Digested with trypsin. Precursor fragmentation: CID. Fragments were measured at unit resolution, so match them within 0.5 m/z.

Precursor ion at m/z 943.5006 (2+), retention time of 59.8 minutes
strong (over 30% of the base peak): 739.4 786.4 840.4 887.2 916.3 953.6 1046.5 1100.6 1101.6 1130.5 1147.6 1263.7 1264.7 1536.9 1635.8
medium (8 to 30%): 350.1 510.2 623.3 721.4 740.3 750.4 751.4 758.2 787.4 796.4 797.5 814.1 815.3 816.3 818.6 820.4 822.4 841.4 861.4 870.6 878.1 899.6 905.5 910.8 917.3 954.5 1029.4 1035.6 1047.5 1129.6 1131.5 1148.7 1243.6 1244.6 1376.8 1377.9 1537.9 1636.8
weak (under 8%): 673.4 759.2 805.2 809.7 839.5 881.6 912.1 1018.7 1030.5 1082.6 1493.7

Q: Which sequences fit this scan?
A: IHVC(cam)LYFITPTGHSLK 0.99

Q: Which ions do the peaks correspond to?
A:
- b3, 350.1
- b4, 510.2
- b5, 623.3
- b11++, 673.4
- y7-H2O, 721.4
- y7, 739.4
- y7 13C, 740.3
- b6, 786.4
- b6 13C, 787.4
- y14-H2O++, 809.7
- b14++, 814.1
- y14++, 818.6
- y8-H2O, 822.4
- y8, 840.4
- y8 13C, 841.4
- b15++, 870.6
- y15-H2O++, 878.1
- y15++, 887.2
- a7, 905.5
- y9, 953.6
- y9 13C, 954.5
- b8, 1046.5
- b8 13C, 1047.5
- y10-H2O, 1082.6
- y10, 1100.6
- y10 13C, 1101.6
- b9-H2O, 1129.6
- b9, 1147.6
- b9 13C, 1148.7
- y11, 1263.7
- y11 13C, 1264.7
- y12, 1376.8
- y12 13C, 1377.9
- y13, 1536.9
- y13 13C, 1537.9
- y14, 1635.8
- y14 13C, 1636.8

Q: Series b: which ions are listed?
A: b3, b4, b5, b6, b8, b9, b11, b14 and b15.

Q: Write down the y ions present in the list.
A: y7, y8, y9, y10, y11, y12, y13, y14 and y15.

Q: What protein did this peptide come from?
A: Septin-8 (Septin8, Q8CHH9, Mus musculus), residues 150 to 165; number of other genes with the same peptide: 4.

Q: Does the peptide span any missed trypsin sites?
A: No site was missed.